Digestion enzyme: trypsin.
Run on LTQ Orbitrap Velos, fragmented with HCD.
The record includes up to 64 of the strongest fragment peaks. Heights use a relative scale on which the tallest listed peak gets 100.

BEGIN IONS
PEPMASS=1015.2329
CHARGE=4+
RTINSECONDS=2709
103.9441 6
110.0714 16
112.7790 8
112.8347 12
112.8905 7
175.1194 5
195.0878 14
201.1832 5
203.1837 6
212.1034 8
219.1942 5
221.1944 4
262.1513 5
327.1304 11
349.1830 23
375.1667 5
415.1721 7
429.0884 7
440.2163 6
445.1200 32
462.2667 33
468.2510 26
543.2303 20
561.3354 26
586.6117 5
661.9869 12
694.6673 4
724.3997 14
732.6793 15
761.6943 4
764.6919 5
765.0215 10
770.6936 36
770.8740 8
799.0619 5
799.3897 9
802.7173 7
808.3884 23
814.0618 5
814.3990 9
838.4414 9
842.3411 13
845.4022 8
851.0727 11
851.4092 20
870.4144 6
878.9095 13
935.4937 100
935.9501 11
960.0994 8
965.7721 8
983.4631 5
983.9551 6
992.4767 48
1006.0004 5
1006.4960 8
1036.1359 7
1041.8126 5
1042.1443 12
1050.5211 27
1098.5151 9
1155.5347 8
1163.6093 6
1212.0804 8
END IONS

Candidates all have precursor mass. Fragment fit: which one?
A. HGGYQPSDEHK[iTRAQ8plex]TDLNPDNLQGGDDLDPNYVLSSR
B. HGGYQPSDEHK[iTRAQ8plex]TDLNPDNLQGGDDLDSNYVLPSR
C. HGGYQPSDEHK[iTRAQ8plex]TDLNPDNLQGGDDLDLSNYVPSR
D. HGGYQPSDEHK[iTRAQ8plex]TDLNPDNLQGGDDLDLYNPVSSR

HGGYQPSDEHK[iTRAQ8plex]TDLNPDNLQGGDDLDPNYVLSSR, choice A. Matches (b and y ions) = 28 for A, 23 for B, 23 for C and 24 for D.

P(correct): 0.99
Fragment ions: y1 = 175.1194 | y2 = 262.1513 | y3 = 349.1830 | y4 = 462.2667 | y5 = 561.3354 | y6 = 724.3997 | y7 = 838.4414 | y8 = 935.4937 | y8 2+ = 468.2510 | y9 = 1050.5211 | y10 = 1163.6093 | b2 = 195.0878 | b4 = 415.1721 | b5 = 543.2303 | b8 = 842.3411 | b11 2+ = 770.8740 | b13 2+ = 878.9095 | b15 2+ = 992.4767 | b15 3+ = 661.9869 | b17 2+ = 1098.5151 | b17 3+ = 732.6793 | b18 2+ = 1155.5347 | b18 3+ = 770.6936 | b19 2+ = 1212.0804 | b19 3+ = 808.3884 | b20 3+ = 851.0727 | b24 3+ = 965.7721 | b26 3+ = 1041.8126 | b15-H2O 2+ = 983.4631 | b15-NH3 2+ = 983.9551 | int(NP) = 212.1034 | int(NPD) = 327.1304 | int(PNY) = 375.1667 | int(DLNP) = 440.2163 | immonium H = 110.0714 | b20 3+ M+1 = 851.4092 | b26 3+ M+1 = 1042.1443